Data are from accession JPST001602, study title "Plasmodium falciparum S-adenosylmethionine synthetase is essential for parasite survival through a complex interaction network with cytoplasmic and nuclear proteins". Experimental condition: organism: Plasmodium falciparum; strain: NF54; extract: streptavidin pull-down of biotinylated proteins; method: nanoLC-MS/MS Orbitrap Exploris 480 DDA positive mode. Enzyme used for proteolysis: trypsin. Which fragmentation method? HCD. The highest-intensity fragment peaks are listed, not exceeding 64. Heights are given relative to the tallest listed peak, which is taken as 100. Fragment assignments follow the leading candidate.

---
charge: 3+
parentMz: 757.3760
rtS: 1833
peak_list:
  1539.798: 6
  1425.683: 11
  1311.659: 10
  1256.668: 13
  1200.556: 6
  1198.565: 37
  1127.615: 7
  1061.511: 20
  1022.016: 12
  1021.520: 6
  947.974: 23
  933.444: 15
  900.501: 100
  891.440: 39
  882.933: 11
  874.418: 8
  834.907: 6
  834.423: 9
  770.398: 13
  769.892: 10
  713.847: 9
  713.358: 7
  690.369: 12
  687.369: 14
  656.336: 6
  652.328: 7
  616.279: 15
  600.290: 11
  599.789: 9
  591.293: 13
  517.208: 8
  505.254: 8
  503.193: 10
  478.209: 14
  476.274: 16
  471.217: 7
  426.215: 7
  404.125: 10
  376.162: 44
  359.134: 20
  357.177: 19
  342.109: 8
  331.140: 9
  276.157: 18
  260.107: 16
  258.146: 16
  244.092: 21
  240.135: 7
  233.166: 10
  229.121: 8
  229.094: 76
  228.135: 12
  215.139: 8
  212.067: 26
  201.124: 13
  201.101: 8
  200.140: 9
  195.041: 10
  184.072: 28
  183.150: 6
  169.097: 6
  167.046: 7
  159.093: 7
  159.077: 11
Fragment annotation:
276.157 y2 +EK
476.274 y4 +SI
933.444 y8
1061.511 y9 +Q
1198.565 y10 +H
599.789 y10++
1311.659 y11 +I
656.336 y11++
1425.683 y12 +N
713.358 y12++
769.892 y13++ +L
834.423 y14++ +E
891.440 y15++ +N
947.974 y16++ +I
1021.520 y17++ +F
229.094 b2 +NN
376.162 b3 +F
258.146 y2-H2O
882.933 y15-NH3++
212.067 b2-NH3
359.134 b3-NH3
201.101 a2
200.140 internal IN-CO
201.124 internal SI
228.135 internal IN
244.092 internal NE
357.177 internal INE
600.290 y10++ isotope
770.398 y13++ isotope
1022.016 y17++ isotope
Putative peptide: NNFINELNIHQDENVSIEK
Confidence in the match: 0.99
Modifications: none; Formula: C97H152N28O35; Precursor error: +3.8 ppm; Matched intensity: 56%; Cleavages seen: 12 of 18; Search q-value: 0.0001; Observed mass: 2269.106 Da; Order not shown by the fragments: D12-V15, S16-I17, E18-K19